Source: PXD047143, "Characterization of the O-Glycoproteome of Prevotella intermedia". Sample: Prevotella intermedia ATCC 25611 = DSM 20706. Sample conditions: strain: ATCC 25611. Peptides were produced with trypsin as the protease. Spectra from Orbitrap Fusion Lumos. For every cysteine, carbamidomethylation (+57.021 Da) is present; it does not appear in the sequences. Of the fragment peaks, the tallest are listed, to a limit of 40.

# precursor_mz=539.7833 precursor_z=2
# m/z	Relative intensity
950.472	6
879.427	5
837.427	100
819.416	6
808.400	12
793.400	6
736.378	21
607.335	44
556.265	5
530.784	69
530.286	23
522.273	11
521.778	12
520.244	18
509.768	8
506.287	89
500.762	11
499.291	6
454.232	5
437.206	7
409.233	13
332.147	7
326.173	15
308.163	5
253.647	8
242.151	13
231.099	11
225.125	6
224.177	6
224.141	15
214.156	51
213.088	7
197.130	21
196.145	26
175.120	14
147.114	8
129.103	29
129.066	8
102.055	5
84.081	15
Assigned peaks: y7 at 837.427 | y4 at 506.287 | p-H2O^2+ at 530.784 | a2 at 214.156 | y5 at 607.335 | y6 at 736.378 | b3-NH3 at 326.173 | b2-H2O at 224.141 | y1 at 175.120 | y3 at 409.233 | b2 at 242.151 | int(TE) at 231.099 | y4^2+ at 253.647 | int(TET) at 332.147 | int(TE-H2O) at 213.088 | b2-NH3 at 225.125 | y7-H2O at 819.416 | E immonium at 102.055 | b4-H2O at 454.232 | b5-NH3 at 556.265
Suggested sequence: QITETPPHR
Estimated probability: 99%
Close rivals: nothing close
Mods: none
Mass error: -4.3 ppm
Matched intensity: 68%
Bonds covered: 6 of 8
Order not shown by the fragments: Q1-I2, P7-H8